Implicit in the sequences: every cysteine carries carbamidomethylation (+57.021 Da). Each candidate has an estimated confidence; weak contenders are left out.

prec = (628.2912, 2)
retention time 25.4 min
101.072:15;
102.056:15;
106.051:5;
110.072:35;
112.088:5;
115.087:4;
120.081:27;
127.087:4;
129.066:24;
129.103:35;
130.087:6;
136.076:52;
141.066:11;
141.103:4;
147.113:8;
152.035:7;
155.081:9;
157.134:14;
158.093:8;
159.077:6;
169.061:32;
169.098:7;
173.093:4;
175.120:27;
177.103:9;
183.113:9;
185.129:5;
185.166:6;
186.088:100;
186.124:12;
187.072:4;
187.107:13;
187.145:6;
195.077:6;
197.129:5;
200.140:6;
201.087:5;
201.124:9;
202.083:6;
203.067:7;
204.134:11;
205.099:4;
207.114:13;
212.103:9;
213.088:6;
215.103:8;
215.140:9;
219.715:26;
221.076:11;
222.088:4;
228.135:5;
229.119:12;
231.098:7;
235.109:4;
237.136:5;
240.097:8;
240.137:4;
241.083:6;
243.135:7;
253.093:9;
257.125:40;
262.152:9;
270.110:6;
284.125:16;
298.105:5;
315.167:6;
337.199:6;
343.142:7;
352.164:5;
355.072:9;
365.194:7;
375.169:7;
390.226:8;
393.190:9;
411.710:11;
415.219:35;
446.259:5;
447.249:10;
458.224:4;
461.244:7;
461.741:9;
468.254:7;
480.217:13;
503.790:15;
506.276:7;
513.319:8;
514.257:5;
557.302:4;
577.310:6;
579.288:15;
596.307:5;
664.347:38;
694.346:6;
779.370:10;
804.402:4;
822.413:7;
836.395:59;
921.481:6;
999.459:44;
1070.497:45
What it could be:
  GQAYGDSALMSR: 99%
Elemental formula: C51H82N16O19S; Bond coverage: 10 of 11; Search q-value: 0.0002; Protein: Putative transmembrane protein (BN1205_051880, B9QH52); Precursor neutral mass: 1254.568 Da; Stretches of unproven order: G1-Q2
Fragment matches: y1 175.120; y2 262.152; y3 393.190; y4 506.276; y5 577.310; y6 664.347; y7 779.370; y8 836.395; y9 999.459; y10 1070.497; b2 186.088; b3 257.125; b2-NH3 169.061; b3-NH3 240.097; a2 158.093; Q immonium 101.072; R-NH3 immonium 112.088; Y immonium 136.076

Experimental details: The sample material stems from Toxoplasma gondii RH. The sample: strain: RH TIR1; material: tachyzoites grown in human foreskin fibroblasts; genotype: VMP1 auxin-inducible degron, HA-tagged; treatment: no auxin (IAA); time: 48 h post-infection; extract: anti-HA immunoprecipitate. Digestion protease: trypsin. Run on Q Exactive HF, fragmented with HCD.